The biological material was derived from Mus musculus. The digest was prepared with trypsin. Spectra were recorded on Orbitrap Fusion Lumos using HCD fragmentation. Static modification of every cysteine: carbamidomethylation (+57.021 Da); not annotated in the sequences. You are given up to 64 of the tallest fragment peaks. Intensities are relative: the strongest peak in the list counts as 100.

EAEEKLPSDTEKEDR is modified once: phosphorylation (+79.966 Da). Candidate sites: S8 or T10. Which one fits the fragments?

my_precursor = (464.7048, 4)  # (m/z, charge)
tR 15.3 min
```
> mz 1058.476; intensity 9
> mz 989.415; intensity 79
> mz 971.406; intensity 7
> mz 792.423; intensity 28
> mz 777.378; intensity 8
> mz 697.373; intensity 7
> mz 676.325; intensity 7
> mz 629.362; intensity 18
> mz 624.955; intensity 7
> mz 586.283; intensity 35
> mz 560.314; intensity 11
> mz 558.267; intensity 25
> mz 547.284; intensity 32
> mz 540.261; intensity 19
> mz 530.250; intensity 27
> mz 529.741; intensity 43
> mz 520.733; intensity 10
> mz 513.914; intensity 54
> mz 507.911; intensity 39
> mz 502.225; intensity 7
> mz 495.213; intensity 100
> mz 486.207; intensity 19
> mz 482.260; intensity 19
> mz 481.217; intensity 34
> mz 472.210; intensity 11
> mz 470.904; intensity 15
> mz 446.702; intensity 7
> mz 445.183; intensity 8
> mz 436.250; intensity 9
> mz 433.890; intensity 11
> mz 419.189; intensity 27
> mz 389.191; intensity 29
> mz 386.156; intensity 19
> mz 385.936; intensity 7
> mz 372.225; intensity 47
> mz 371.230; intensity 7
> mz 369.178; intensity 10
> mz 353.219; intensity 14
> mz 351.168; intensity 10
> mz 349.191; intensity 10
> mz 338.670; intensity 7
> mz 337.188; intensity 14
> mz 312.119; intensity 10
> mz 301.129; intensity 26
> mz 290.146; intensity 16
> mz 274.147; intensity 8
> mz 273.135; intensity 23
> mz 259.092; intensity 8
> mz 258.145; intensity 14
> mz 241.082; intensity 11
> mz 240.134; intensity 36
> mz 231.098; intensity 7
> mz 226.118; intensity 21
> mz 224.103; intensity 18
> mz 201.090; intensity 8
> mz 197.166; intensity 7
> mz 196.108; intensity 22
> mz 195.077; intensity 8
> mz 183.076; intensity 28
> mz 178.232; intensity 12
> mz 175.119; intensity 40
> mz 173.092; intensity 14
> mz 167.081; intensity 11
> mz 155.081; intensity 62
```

y6++ at 389.191, y7++ at 446.702 and y6 at 777.378: consistent with S8, not with T10. The site is S8: EAEEKLPS[+79.9663]DTEKEDR.

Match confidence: 99%
Fragment ions:
m/z 173.092: a2
m/z 175.119: y1
m/z 183.076: b2-H2O
m/z 201.090: b2
m/z 274.147: y4++
m/z 290.146: y2
m/z 312.119: b3-H2O
m/z 338.670: y5++
m/z 353.219: internal EKL-H2O
m/z 371.230: internal EKL
m/z 386.156: y9+++
m/z 389.191: y6++
m/z 419.189: y3
m/z 446.702: y7++
m/z 481.217: y8-H3PO4++
m/z 529.741: y9-H3PO4++
m/z 530.250: y4-NH3
m/z 547.284: y4
m/z 586.283: y10-H3PO4++
m/z 676.325: y5
m/z 777.378: y6
m/z 1058.476: y9-H3PO4